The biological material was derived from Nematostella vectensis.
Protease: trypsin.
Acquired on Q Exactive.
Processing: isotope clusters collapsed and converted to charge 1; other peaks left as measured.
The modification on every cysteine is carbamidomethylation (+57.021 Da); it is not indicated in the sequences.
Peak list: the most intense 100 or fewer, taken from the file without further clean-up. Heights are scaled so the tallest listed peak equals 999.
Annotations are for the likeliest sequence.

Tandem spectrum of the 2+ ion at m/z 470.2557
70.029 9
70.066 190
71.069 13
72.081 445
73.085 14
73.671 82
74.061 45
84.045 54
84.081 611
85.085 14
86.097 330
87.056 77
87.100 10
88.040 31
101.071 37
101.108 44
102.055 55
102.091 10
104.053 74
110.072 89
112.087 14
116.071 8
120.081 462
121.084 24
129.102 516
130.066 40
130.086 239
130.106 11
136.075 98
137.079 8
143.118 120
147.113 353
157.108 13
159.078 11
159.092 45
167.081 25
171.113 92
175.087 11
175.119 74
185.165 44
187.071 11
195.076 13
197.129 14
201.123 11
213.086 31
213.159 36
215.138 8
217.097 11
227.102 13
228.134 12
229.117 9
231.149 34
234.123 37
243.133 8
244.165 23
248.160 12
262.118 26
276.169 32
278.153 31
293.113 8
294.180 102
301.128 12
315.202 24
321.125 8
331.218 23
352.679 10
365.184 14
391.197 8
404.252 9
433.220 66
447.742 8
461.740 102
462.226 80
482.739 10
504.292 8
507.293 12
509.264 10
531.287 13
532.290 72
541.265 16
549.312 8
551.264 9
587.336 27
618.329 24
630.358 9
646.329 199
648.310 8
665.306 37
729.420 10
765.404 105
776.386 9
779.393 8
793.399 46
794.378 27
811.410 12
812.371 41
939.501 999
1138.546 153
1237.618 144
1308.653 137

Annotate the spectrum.
parent 939.501
imm. K-NH3 84.081
y1-H2O 129.102
imm. F 120.081
imm. V 72.081
y1 147.113
y1-NH3 130.086
b5 646.329
y6-H2O 765.404
parent-NH3²⁺ 461.740
y2 294.180
imm. N 87.056
b4 532.290
b3 433.220
imm. E 102.055
imm. E-H2O 84.045
b6 793.399
imm. K 101.108
y2-H2O 276.169
imm. F M+1 121.084
y5-H2O 618.329
imm. V M+1 73.085
imm. K-NH3 M+1 85.085
imm. R-NH3 112.087
y4 507.293
y1-H2O M+1 130.106
y3-NH3 391.197
a4 504.292

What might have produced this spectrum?
#1 RFEVNFK, probability 90%

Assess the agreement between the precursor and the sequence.
Theoretical m/z 470.2560; mass error -0.6 ppm.

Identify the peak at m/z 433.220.
That peak, m/z 433.220, is b3: the first 3 residues (RFE), charge 1+.

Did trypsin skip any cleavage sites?
The chain stayed uncut after R1, which makes 1.

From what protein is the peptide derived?
DNA replication licensing factor MCM7 (MCM7, A7SEF9), residues 132 to 138.